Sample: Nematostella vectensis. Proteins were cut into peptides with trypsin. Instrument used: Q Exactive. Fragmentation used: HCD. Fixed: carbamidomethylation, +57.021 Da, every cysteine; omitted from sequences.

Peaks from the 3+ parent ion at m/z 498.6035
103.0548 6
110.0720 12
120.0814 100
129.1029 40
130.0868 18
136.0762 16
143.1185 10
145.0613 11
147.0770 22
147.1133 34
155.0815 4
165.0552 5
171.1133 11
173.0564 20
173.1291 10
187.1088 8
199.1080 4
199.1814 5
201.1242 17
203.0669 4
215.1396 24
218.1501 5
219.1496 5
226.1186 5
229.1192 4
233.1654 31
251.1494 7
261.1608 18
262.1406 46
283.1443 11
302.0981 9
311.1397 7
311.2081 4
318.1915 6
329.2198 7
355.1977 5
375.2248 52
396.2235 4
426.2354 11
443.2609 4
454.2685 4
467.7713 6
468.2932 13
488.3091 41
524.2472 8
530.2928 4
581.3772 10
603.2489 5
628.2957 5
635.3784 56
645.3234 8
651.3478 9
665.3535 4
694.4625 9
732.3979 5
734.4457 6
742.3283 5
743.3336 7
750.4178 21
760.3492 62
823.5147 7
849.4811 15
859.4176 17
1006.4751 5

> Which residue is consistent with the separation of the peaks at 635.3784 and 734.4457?
A difference of 99.0673 is observed; it matches valine (V), residue mass 99.0684.

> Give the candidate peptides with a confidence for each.
KSLNSDDVFILDK
Estimated probability: 99%

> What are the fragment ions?
147.1133 [y1], 262.1406 [y2], 375.2248 [y3], 488.3091 [y4], 635.3784 [y5], 318.1915 [y5(2+)], 734.4457 [y6], 849.4811 [y7], 329.2198 [b3], 443.2609 [b4], 530.2928 [b5], 645.3234 [b6], 760.3492 [b7], 859.4176 [b8], 129.1029 [y1-H2O], 130.0868 [y1-NH3], 199.1080 [b2-NH3], 311.2081 [b3-H2O], 426.2354 [b4-NH3], 628.2957 [b6-NH3], 173.1291 [SL-CO internal], 201.1242 [SL internal], 203.0669 [SD internal], 229.1192 [LD internal], 233.1654 [FI-CO internal], 261.1608 [FI internal], 120.0814 [immonium F]

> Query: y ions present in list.
y1, y2, y3, y4, y5, y6 and y7.

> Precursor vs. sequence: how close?
The theoretical value, m/z 498.5997, yields a relative error of +7.6 ppm.

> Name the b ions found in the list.
b3, b4, b5, b6, b7 and b8.